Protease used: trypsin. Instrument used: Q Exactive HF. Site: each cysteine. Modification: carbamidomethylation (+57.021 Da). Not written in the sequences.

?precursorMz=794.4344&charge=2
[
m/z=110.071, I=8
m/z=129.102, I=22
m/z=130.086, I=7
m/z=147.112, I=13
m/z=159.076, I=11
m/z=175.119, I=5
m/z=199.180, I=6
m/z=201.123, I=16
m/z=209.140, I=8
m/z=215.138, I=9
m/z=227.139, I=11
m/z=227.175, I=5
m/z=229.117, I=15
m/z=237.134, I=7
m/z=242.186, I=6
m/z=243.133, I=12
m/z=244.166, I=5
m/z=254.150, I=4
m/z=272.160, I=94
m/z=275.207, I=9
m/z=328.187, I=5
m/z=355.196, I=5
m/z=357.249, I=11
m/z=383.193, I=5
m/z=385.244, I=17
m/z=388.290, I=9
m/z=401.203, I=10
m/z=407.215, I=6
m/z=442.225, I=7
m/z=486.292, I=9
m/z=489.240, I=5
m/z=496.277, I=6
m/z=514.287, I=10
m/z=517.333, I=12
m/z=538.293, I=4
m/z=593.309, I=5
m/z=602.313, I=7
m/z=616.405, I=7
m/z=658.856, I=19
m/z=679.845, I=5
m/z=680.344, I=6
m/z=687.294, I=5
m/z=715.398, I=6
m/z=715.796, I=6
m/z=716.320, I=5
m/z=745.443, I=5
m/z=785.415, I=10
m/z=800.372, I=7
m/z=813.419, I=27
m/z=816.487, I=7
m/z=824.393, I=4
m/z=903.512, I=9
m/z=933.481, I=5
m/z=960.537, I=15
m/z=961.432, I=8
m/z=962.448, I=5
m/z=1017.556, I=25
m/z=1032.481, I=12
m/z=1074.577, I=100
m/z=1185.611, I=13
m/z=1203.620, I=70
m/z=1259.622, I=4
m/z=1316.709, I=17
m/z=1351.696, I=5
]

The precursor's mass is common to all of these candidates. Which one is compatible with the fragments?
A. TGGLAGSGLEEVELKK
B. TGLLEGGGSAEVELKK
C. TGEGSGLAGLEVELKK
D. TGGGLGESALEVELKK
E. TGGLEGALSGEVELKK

(B)

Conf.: 0.99
Fragment ions:
1074.577  y_11+
272.160  b_3+
1203.620  y_12+
1017.556  y_10+
129.102  y_1-H2O+
658.856  y_13++
1316.709  y_13+
385.244  b_4+
201.123  internal-EV-CO
229.117  internal-EV
960.537  y_9+
1185.611  y_12-H2O+
147.112  y_1+
517.333  y_4+
243.133  internal-LE
159.076  b_2+
357.249  a_4+
514.287  b_5+
486.292  a_5+
388.290  y_3+
903.512  y_8+
275.207  y_2+
215.138  internal-LE-CO
616.405  y_5+
602.313  y_12++
816.487  y_7+
130.086  y_1-NH3+
715.398  y_14++
496.277  b_5-H2O+
199.180  internal-LL-CO
242.186  internal-LK
593.309  y_12-H2O++
745.443  y_6+
227.175  internal-LL
244.166  a_3+
254.150  b_3-H2O+